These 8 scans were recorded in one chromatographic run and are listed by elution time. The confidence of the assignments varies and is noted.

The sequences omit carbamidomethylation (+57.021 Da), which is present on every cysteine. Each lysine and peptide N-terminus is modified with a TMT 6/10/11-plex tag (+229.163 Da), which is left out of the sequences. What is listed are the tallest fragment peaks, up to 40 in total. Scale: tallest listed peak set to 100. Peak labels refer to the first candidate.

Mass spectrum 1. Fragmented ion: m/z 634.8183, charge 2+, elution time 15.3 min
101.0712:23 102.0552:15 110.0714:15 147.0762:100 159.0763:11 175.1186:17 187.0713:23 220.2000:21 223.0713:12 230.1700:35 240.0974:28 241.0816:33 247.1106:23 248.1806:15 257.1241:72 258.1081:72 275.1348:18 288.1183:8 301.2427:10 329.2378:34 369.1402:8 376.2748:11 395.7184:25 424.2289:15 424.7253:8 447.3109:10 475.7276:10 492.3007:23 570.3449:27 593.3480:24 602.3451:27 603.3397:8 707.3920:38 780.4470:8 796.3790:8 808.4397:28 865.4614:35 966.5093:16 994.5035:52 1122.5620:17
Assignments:
101.0712 imm Q
102.0552 imm E
147.0762 y1
159.0763 int TG
187.0713 int GE
230.1700 whole tag
257.1241 y2-H2O
258.1081 y2-NH3
275.1348 y2
288.1183 int TGE
301.2427 a1
329.2378 b1
492.3007 b2
593.3480 b3
707.3920 b4
780.4470 a5
808.4397 b5
865.4614 b6
966.5093 a7
994.5035 b7
1122.5620 b8
Top candidate: VYTNTGEQQ [99%]
Theoretical neutral mass: 1267.6247 Da
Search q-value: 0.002
Neutral mass: 1267.622 Da
Order not shown by the fragments: none

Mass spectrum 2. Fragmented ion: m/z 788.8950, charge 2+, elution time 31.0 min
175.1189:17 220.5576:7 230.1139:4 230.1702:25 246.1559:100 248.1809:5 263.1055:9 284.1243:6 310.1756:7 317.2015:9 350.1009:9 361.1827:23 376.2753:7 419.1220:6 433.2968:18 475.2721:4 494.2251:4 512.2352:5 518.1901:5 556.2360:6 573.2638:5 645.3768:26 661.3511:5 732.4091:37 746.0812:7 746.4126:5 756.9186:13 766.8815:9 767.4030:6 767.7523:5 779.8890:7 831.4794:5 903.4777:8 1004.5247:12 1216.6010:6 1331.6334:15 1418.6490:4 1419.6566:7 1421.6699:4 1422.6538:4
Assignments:
175.1189 y1
230.1702 whole tag
246.1559 y2
317.2015 b1
361.1827 y3
475.2721 b3
556.2360 y5-NH3
573.2638 y5
661.3511 b4
779.8890 parent-H2O²⁺
903.4777 b6
1004.5247 b7
1216.6010 b9
1331.6334 b10
Top candidate: STGWELTPDDAR [99%]
Theoretical neutral mass: 1575.7732 Da
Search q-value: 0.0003
Neutral mass: 1575.775 Da
Order not shown by the fragments: T2-G3, E5-L6, P8-D9

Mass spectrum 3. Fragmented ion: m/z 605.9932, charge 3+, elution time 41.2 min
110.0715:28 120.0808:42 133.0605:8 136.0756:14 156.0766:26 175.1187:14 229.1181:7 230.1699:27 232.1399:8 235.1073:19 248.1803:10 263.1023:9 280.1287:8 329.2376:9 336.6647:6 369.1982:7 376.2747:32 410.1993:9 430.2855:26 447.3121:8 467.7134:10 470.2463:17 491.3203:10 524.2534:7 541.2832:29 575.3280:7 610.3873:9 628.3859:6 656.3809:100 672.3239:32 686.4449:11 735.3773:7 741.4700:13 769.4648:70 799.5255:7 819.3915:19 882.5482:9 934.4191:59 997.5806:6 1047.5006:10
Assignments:
110.0715 imm H
120.0808 imm F
175.1187 y1
229.1181 int IN[+0.9840]
230.1699 whole tag
232.1399 y2
235.1073 int N[+0.9840]F-CO
263.1023 int N[+0.9840]F
329.2376 b1
336.6647 y6²⁺
369.1982 y3
410.1993 y7²⁺
430.2855 b2
467.7134 y8²⁺
470.2463 y4
524.2534 y9²⁺
541.2832 y5
628.3859 a4
656.3809 b4
672.3239 y6
741.4700 a5
769.4648 b5
819.3915 y7
882.5482 b6
934.4191 y8
997.5806 b7
1047.5006 y9
Top candidate: VTPEIIN[+0.9840]FMATHGR [99%]
Theoretical neutral mass: 1814.9552 Da
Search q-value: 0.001
Neutral mass: 1814.958 Da
Order not shown by the fragments: P3-E4

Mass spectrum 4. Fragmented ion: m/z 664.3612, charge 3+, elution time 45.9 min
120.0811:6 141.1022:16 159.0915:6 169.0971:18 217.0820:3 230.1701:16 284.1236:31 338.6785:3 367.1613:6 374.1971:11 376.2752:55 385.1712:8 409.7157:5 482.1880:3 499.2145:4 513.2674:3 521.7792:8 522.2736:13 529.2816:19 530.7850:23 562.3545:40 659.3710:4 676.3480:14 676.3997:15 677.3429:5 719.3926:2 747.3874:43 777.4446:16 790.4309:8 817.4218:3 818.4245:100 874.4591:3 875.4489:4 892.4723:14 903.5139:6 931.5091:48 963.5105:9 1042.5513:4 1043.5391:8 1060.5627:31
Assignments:
120.0811 imm F
141.1022 int PA-CO
159.0915 imm W
169.0971 int PA
217.0820 int DT
230.1701 whole tag
284.1236 int PAD
376.2752 y1
385.1712 int PADT
499.2145 int PADTN
521.7792 y7-H2O²⁺
522.2736 y7-NH3²⁺
529.2816 b3
530.7850 y7²⁺
562.3545 y2
659.3710 y3-NH3
676.3480 b4
676.3997 y3
719.3926 a5
747.3874 b5
777.4446 y4
790.4309 a6
818.4245 b6
874.4591 y5-H2O
875.4489 y5-NH3
892.4723 y5
903.5139 a7
931.5091 b7
963.5105 y6
1042.5513 y7-H2O
1043.5391 y7-NH3
1060.5627 y7
Top candidate: PSDFAALPADTNWK [99%]
Theoretical neutral mass: 1990.0566 Da
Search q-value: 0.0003
Neutral mass: 1990.062 Da
Order not shown by the fragments: P1-D3

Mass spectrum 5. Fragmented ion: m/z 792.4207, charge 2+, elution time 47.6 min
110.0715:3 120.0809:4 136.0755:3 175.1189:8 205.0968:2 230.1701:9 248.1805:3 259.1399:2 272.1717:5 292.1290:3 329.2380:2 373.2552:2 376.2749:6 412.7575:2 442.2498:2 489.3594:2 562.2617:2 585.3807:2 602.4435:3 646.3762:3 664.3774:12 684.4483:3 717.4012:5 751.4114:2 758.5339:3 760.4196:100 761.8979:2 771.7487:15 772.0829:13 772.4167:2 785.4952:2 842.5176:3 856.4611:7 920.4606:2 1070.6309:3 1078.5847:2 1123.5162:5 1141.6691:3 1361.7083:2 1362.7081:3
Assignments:
120.0809 imm F
175.1189 y1
230.1701 whole tag
259.1399 y2-NH3
442.2498 b2-CH4SO
646.3762 y5-H2O
664.3774 y5
760.4196 parent-CH4SO²⁺
856.4611 b6-CH4SO
920.4606 b6
1078.5847 y9
Top candidate: M[+15.9949]ESVLDQLFTR [55%]
Neutral mass: 1582.827 Da

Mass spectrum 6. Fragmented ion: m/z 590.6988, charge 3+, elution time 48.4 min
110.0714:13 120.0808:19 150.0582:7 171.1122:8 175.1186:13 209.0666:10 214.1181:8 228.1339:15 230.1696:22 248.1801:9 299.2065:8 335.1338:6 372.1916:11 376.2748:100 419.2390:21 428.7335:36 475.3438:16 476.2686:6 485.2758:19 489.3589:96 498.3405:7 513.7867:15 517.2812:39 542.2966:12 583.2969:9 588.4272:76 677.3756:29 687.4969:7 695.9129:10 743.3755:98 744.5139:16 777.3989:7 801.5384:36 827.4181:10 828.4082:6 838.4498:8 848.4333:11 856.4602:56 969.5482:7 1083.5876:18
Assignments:
171.1122 int LG
214.1181 int GGV
228.1339 int LGG
230.1696 whole tag
376.2748 y1
489.3589 y2
517.2812 b3
588.4272 y3
687.4969 y4
743.3755 b5
744.5139 y5
801.5384 y6
838.4498 b6-H2O
856.4602 b6
969.5482 b7
1083.5876 b9
Top candidate: ATDPEILGGVVLK [99%]
Theoretical neutral mass: 1769.0704 Da
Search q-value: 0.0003
Neutral mass: 1769.075 Da
Order not shown by the fragments: A1-D3, P4-E5

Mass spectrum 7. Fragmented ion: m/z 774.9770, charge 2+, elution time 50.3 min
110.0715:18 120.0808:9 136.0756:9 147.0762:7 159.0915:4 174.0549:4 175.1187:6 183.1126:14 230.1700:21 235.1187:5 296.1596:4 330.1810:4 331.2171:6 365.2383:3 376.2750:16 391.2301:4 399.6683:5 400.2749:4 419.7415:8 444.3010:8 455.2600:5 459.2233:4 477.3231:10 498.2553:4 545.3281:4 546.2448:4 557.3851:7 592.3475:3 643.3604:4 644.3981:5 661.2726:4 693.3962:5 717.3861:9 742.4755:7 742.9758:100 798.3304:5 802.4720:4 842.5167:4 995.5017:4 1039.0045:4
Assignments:
230.1700 whole tag
331.2171 b1
376.2750 y1
444.3010 b2
557.3851 b3
742.9758 parent-CH4SO²⁺
842.5167 b6
Top candidate: TLLGEVLAM[+15.9949]K [70%]
Neutral mass: 1547.939 Da

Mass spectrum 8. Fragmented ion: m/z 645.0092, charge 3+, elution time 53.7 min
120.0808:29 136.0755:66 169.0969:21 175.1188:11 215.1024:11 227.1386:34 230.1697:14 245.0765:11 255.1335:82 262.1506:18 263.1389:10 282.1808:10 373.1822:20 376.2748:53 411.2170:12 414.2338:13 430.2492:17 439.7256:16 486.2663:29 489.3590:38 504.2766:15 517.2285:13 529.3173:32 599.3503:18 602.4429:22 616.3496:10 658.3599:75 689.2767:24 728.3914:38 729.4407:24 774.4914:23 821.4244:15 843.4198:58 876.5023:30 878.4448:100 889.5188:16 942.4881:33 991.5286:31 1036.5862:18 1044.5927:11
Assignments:
136.0755 imm Y
175.1188 y1
215.1024 int VD
230.1697 whole tag
245.0765 int DE
262.1506 y2
373.1822 y3
430.2492 b2
486.2663 y4
529.3173 b3
599.3503 y5
658.3599 b4
728.3914 y6
821.4244 b5
843.4198 y7
878.4448 b6
942.4881 y8
991.5286 b7
Top candidate: EAVEYGLVDEILE[-18.0106]SR [80%]; or EAVEYGLVDEILES[-18.0106]R [5%]
Neutral mass: 1932.006 Da

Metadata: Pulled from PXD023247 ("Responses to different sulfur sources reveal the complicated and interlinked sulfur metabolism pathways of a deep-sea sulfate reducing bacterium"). Species of origin: Oceanidesulfovibrio marinus. Recorded for this sample: run type: fraction series; strain: CS1; material: cells. Proteins were digested with trypsin. Acquired on Q Exactive Plus with HCD.